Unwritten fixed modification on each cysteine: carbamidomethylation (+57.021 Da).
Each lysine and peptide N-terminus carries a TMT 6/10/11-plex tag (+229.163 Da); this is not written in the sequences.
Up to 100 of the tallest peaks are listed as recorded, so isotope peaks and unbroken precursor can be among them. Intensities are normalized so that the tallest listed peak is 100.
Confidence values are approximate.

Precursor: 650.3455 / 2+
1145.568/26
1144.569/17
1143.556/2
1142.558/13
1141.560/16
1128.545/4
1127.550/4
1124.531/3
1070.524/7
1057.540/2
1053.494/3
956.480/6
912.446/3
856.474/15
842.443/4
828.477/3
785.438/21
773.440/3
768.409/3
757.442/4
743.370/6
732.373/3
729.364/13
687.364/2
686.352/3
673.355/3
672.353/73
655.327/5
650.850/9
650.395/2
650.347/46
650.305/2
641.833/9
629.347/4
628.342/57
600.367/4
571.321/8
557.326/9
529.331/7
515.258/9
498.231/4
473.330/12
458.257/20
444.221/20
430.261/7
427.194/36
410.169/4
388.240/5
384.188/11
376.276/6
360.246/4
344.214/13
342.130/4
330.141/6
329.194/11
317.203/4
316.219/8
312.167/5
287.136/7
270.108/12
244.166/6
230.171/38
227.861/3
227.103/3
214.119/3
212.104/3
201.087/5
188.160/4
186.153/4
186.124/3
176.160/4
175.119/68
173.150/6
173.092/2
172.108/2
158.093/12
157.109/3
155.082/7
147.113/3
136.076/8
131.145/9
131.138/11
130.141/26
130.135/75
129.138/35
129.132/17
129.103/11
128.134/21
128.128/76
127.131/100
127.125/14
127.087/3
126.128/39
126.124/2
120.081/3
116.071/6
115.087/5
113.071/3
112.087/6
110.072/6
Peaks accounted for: y(1) +R 175.119 | y(4) +PGD 444.221 | y(5) +A 515.258 | y(6) +L 628.342 | y(7) +D 743.370 | y(8) +V 842.443 | y(9) +N 956.480 | b(1) +N 344.214 | b(2) +N 458.257 | b(3) +V 557.326 | b(4) +D 672.353 | b(5) +L 785.438 | b(6) +A 856.474 | y(1)-H2O 157.109 | y(1)-NH3 158.093 | y(3)-NH3 330.141 | y(4)-NH3 427.194 | y(5)-NH3 498.231 | b(4)-NH3 655.327 | b(5)-NH3 768.409 | a(1) 316.219 | a(2) 430.261 | a(3) 529.331 | a(5) 757.442 | a(6) 828.477 | precursor-NH3²⁺ 641.833 | precursor²⁺ 650.347 | PG-CO internal 127.087 | PG internal 155.082 | NV-CO internal 186.124 | NV internal 214.119 | PGD internal 270.108 | imm(R-NH3) 112.087 | whole tag 230.171 | tag reporter 126.124 | tag reporter 126.128 | tag reporter 127.125 | tag reporter 127.131 | tag reporter 128.128 | tag reporter 128.134 | tag reporter 129.132 | tag reporter 129.138 | tag reporter 130.135 | tag reporter 130.141 | tag reporter 131.138 | tag reporter 131.145 | y(6) isotope 629.347 | precursor²⁺ isotope 650.850 | b(4) isotope 673.355
First choice: NNVDLAPGDR
Reliability: firm
Formula: C51[13C]4H91N16[15N]O19
Calculated monoisotopic mass: 1298.6782 Da
Mass error: -1.3 ppm
Bond coverage: 7 of 9
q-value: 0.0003
Residues whose order the peaks leave open: P7-D9

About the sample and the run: Sample: Drosophila melanogaster. EdU pulse (about 10 min) or thymidine chase (30 min), formaldehyde fixation, click biotinylation, streptavidin capture; trypsin digestion, TMT10plex labelling, MudPIT LC-MS/MS on Exploris 480 (embryos) or Q Exactive HF (S2 cells), Proteome Discoverer search results. Sample conditions: extract: iPOND streptavidin pull-down of EdU-labelled nascent chromatin; multiplexed conditions: EdU pulse and thymidine chase replicates. Digestion enzyme: trypsin. Which fragmentation method? HCD.